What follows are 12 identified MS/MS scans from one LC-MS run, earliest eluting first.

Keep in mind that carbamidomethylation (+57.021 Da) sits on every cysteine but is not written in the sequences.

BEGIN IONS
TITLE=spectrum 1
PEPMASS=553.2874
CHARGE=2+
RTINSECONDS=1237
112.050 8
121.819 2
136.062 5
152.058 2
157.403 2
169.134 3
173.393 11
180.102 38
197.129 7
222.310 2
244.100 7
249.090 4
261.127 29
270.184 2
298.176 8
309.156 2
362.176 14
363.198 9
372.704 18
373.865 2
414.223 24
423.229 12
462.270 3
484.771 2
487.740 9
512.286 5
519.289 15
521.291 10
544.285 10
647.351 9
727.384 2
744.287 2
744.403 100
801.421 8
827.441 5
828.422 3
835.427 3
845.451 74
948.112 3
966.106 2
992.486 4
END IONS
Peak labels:
y3	363.198
y4	462.270
y5	519.289
y6	647.351
y7	744.403
y7++	372.704
y8	845.451
y8++	423.229
y9	992.486
b2	261.127
b3	362.176
y8-H2O	827.441
y8-NH3	828.422
y8-H2O++	414.223
y9-H2O++	487.740
b2-CH4SO	197.129
b3-CH4SO	298.176
p-CH4SO++	521.291
p-H2O++	544.285
int(M(+15.99)T)	249.090
Top candidate: LM(+15.99)TPQGVSTR (99%)
PTMs: oxidation on M2; Formula: C45H80N14O16S; From protein: Lipoprotein LpqB (FEAC_19450, A0A0D8FST7)

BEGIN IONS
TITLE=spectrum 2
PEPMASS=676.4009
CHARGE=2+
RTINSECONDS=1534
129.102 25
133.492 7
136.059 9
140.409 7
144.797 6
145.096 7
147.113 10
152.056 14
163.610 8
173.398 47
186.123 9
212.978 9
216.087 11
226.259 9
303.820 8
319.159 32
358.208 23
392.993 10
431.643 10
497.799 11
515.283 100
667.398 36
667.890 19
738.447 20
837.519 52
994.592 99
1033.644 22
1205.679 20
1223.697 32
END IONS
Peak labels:
y1	147.113
y3	319.159
y5	515.283
y10	994.592
y10++	497.799
y13	1223.697
b2	186.123
b4	358.208
b8	738.447
b9	837.519
b11	1033.644
b13	1205.679
y1-H2O	129.102
p-H2O++	667.398
p-NH3++	667.890
Top candidate: KGTAPGLIVPVGDK (99%)
PTMs: none; Formula: C61H106N16O18; From protein: CinA-like protein (cinA, A0A0D8FVT7)

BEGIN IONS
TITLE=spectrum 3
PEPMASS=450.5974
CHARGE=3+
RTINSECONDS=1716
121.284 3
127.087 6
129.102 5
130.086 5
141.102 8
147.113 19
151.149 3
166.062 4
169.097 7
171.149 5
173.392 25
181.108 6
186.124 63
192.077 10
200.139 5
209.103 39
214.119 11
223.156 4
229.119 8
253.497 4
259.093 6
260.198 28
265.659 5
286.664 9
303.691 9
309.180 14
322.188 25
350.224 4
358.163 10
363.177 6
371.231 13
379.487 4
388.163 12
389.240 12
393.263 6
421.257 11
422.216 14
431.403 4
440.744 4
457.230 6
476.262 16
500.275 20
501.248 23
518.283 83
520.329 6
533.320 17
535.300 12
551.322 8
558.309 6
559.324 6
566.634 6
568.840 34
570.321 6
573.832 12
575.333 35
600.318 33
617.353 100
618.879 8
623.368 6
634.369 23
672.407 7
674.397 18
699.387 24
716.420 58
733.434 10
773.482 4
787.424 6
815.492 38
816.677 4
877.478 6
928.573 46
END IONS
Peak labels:
y1	147.113
y2	260.198
y3	389.240
y4	518.283
y5	617.353
y5++	309.180
y6	716.420
y7	815.492
y8	928.573
y9++	533.320
y10++	568.840
b2	214.119
b4	422.216
b5	535.300
b6	634.369
b7	733.434
y1-H2O	129.102
y1-NH3	130.086
y3-H2O	371.231
y4-H2O	500.275
y6-NH3	699.387
a2	186.124
int(AH-CO)	181.108
int(AH)	209.103
int(VE)	229.119
int(EE)	259.093
int(AHL)	322.188
int(VEE)	358.163
int(VAHL)	421.257
int(VVEE)	457.230
Top candidate: NVAHLVVVEEIK (99%)
PTMs: none; Formula: C61H104N16O18; From protein: Large ribosomal subunit protein uL30 (rpmD, A0A0D8FWZ1)

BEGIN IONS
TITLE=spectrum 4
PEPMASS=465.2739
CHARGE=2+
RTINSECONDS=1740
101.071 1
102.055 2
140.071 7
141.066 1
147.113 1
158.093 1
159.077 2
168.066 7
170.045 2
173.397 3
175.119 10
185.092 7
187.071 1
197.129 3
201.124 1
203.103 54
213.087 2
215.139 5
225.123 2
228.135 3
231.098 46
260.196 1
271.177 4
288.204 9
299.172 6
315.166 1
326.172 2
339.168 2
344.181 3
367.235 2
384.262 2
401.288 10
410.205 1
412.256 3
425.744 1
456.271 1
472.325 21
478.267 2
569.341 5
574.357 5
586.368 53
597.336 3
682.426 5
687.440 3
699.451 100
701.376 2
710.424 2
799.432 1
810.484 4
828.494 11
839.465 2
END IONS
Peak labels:
y1	175.119
y2	288.204
y3	401.288
y4	472.325
y5	586.368
y6	699.451
y7	828.494
b2	231.098
b3	344.181
y1-NH3	158.093
y2-NH3	271.177
y3-NH3	384.262
y5-NH3	569.341
y6-NH3	682.426
y7-H2O	810.484
b2-H2O	213.087
b3-H2O	326.172
a2	203.103
p-H2O++	456.271
int(LN)	228.135
int(LNA)	299.172
int(LNAI)	412.256
imm(E)	102.055
Top candidate: TELNAILR (99%)
PTMs: none; Formula: C40H72N12O13; From protein: 2,3,4,5-tetrahydropyridine-2,6-dicarboxylate N-succinyltransferase (dapD, A0A0D8FWR3)

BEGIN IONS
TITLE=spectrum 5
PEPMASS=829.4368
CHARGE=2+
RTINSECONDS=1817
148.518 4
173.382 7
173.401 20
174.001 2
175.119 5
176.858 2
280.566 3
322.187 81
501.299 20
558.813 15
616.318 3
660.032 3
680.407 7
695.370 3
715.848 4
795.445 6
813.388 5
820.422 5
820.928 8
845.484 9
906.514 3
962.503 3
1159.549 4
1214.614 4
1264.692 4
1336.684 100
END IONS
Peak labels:
y1	175.119
y2	322.187
y7	845.484
y8++	501.299
y9++	558.813
y10++	616.318
b7	813.388
b12	1336.684
y10-NH3	1214.614
p-H2O++	820.422
p-NH3++	820.928
Top candidate: ANQIDDRPVVIDFR (90%)
PTMs: none; Formula: C72H116N22O23; From protein: Acetolactate synthase (ilvB1, A0A0D8FW45)

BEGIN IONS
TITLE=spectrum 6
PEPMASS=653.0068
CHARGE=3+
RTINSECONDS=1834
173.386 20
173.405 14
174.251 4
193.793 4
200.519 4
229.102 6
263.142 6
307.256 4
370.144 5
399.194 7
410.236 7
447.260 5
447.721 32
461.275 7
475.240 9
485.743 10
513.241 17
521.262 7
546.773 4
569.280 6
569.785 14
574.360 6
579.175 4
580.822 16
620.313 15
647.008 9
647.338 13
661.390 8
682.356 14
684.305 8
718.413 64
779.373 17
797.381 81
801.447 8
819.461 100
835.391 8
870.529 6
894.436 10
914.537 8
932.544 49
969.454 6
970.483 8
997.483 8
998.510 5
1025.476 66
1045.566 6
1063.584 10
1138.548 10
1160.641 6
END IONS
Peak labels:
y4	461.275
y5	574.360
y6	661.390
y7	718.413
y8	819.461
y8++	410.236
y9	932.544
y10	1063.584
y11	1160.641
y11++	580.822
b6	682.356
b7	797.381
b7++	399.194
b8	894.436
b8++	447.721
b9	1025.476
b9++	513.241
b10++	569.785
b11++	620.313
y8-H2O	801.447
y9-H2O	914.537
y10-H2O	1045.566
b7-H2O	779.373
a9	997.483
p-H2O+++	647.008
p-NH3+++	647.338
int(PM)	229.102
Top candidate: LARDPEDPMLTGSLNISK (99%)
PTMs: none; Formula: C83H141N23O29S; From protein: Alanine dehydrogenase 1 (ald, A0A0D8FYF4)

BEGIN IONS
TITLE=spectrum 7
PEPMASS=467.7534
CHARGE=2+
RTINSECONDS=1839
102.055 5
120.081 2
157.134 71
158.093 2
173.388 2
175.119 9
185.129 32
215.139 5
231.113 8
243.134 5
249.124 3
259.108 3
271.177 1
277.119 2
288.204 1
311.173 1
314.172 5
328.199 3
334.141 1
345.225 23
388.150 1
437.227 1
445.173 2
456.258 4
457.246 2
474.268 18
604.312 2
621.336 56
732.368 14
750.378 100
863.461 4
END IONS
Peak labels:
y1	175.119
y2	288.204
y3	345.225
y4	474.268
y5	621.336
y5++	311.173
y6	750.378
y7	863.461
b2	185.129
b3	314.172
y1-NH3	158.093
y2-NH3	271.177
y3-NH3	328.199
y4-H2O	456.258
y4-NH3	457.246
y5-NH3	604.312
y6-H2O	732.368
a2	157.134
int(LE-CO)	215.139
int(LE)	243.134
int(EF-CO)	249.124
int(EF-H2O)	259.108
int(EF)	277.119
int(FEG)	334.141
imm(E)	102.055
imm(F)	120.081
Top candidate: ALEFEGLR (99%)
PTMs: none; Formula: C42H67N11O13; From protein: Aspartyl/glutamyl-tRNA(Asn/Gln) amidotransferase subunit B (gatB, A0A0D8FYL8)

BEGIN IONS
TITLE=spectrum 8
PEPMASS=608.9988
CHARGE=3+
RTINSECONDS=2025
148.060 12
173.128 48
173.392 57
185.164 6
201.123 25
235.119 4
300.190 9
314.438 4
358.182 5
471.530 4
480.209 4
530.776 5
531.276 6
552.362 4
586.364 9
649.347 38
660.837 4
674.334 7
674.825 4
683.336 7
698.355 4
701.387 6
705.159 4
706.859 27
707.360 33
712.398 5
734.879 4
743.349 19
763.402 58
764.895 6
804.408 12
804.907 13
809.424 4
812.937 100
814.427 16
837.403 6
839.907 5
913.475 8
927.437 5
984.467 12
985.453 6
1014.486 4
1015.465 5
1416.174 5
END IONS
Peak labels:
y5	586.364
y6	701.387
y8	913.475
y11++	649.347
y12++	706.859
y13++	763.402
y14++	812.937
b2	201.123
b3	300.190
y12-NH3++	698.355
a2	173.128
y12++ M+1	707.360
Top candidate: SIVLDLRDPDDQLVAR (90%)
PTMs: none; Formula: C78H133N23O27; From protein: Succinyl-CoA:(R)-benzylsuccinate CoA-transferase subunit BbsF (bbsF3, A0A0D8FS23)

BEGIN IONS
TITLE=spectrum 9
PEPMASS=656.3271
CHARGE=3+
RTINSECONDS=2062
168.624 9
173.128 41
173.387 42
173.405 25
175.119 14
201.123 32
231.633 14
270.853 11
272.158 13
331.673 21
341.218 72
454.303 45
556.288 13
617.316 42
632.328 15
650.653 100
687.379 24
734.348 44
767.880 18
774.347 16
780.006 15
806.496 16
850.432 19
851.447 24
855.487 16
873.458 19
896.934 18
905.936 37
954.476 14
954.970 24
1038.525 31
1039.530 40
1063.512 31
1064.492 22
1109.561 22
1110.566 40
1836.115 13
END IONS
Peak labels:
y1	175.119
y3++	231.633
y5++	331.673
y10++	617.316
y13++	767.880
y15++	905.936
b6	734.348
b9	1063.512
b15++	896.934
p-NH3+++	650.653
Top candidate: RFEVSDLSEIEAEMRR (90%)
PTMs: none; Formula: C82H135N25O29S; From protein: Threonine--tRNA ligase (thrZ, A0A0D8FXE8)

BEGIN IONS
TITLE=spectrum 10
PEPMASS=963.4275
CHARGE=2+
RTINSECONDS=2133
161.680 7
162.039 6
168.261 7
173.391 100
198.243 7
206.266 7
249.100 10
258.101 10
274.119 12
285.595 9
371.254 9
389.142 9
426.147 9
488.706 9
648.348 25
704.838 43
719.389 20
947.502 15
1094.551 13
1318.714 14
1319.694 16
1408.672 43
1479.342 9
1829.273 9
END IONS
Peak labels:
y5	648.348
y6	719.389
y8	947.502
y9	1094.551
y12	1408.672
y12++	704.838
b2	274.119
b3	389.142
Top candidate: SWDEPGCFEVAPNVYR (90%)
PTMs: only the fixed ones; Formula: C86H120N22O27S; From protein: Hydroxyacylglutathione hydrolase (gloB2, A0A0D8FVA7)

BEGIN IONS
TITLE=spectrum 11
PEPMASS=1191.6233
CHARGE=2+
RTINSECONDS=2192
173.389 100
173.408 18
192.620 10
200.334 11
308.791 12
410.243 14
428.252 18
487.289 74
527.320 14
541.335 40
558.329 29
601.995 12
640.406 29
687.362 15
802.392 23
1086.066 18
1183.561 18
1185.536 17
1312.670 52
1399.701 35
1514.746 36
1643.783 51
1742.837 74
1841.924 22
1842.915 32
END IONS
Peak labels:
y5	487.289
y6	558.329
y7	687.362
y8	802.392
y13	1312.670
y14	1399.701
y15	1514.746
y16	1643.783
y17	1742.837
y18	1841.924
b5	428.252
b6	541.335
b7	640.406
b5-H2O	410.243
y18 M+1	1842.915
Top candidate: VLSAGLVVEDSPVNSIDEAPSGKV (90%)
PTMs: none; Formula: C103H172N26O38; From protein: SPBc2 prophage-derived glycosyltransferase SunS (sunS1, A0A0D8FWE2)

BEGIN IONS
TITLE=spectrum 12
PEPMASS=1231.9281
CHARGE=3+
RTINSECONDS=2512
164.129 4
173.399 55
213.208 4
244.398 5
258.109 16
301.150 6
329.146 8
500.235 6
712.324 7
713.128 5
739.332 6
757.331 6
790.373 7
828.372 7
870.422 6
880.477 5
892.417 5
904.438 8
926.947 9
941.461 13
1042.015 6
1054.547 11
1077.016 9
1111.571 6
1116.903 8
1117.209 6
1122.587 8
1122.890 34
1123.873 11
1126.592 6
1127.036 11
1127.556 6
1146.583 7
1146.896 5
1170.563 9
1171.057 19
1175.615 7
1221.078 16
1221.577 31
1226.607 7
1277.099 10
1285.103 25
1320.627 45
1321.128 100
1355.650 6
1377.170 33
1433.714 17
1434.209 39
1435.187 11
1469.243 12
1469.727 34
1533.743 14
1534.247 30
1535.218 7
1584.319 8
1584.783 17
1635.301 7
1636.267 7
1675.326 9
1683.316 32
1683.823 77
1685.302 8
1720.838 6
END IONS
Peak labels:
y12++	712.324
y14++	790.373
y17++	926.947
y21++	1127.036
y22++	1170.563
y23++	1221.078
y24++	1285.103
y25++	1320.627
y26++	1377.170
y27++	1433.714
y28++	1469.243
y29++	1533.743
y32++	1683.316
b3	258.109
b4	329.146
b8	757.331
b9	828.372
b10	941.461
b11	1054.547
b33++	1636.267
b8-H2O	739.332
a4	301.150
int(PTTEA)	500.235
y22++ M+1	1171.057
y23++ M+1	1221.577
y25++ M+1	1321.128
y27++ M+1	1434.209
y29++ M+1	1534.247
y32++ M+1	1683.823
Top candidate: AADAPTTEALLAQTSTALDSSVGVEEAVGDDREFTR (90%)
PTMs: none; Formula: C154H249N43O62; From protein: Cell wall synthesis protein Wag31 (divIVA, A0A0D8FTM7)

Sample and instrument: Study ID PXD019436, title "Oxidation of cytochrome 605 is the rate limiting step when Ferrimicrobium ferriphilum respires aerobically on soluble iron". Taxon: Ferrimicrobium acidiphilum DSM 19497. Recorded for this sample: run type: fraction series; strain: DSM 19497; material: cells; fraction: basic reverse phase fraction 08. Digestion was done with trypsin. Recorded with HCD fragmentation (instrument: Orbitrap Fusion).